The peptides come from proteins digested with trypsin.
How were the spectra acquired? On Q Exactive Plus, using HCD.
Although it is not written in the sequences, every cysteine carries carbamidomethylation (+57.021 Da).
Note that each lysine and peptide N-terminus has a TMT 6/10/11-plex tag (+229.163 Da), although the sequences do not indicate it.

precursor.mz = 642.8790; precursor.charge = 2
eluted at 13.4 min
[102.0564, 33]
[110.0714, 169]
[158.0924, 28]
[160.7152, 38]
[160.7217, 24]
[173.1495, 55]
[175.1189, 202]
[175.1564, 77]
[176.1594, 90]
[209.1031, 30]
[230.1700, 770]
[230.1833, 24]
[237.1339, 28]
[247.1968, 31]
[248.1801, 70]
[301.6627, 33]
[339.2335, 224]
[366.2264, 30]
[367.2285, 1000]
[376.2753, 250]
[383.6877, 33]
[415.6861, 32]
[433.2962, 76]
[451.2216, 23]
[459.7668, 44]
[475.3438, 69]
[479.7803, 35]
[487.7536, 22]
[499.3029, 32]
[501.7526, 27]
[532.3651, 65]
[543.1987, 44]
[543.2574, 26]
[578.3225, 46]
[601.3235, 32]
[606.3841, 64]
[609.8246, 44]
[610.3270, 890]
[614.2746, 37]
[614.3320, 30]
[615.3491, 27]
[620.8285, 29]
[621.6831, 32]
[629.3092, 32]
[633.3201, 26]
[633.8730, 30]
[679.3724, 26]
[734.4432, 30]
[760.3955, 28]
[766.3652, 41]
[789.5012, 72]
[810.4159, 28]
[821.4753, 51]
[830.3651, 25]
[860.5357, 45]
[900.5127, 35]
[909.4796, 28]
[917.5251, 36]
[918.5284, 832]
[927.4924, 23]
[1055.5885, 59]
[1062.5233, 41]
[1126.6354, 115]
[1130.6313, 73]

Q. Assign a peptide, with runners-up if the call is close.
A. {"HPSQMVK": "firm"}

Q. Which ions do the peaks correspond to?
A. 376.2753 -> y(1), 475.3438 -> y(2), 606.3841 -> y(3), 734.4432 -> y(4), 821.4753 -> y(5), 918.5284 -> y(6), 459.7668 -> y(6)^2, 367.2285 -> b(1), 679.3724 -> b(4), 810.4159 -> b(5), 909.4796 -> b(6), 900.5127 -> y(6)-H2O, 339.2335 -> a(1), 633.8730 -> precursor-H2O^2, 543.2574 -> int PSQMV, 110.0714 -> immonium H, 230.1700 -> intact tag

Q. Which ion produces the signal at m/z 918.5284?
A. m/z 918.5284: y(6), the last 6 residues (PSQMVK), charge 1+.

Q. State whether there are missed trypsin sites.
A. No missed cleavages.

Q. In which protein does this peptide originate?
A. Small ribosomal subunit protein bS1 (DQK91_03295, A0A6P1ZKT8), residues 333 to 339.

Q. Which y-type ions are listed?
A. y1, y2, y3, y4, y5 and y6.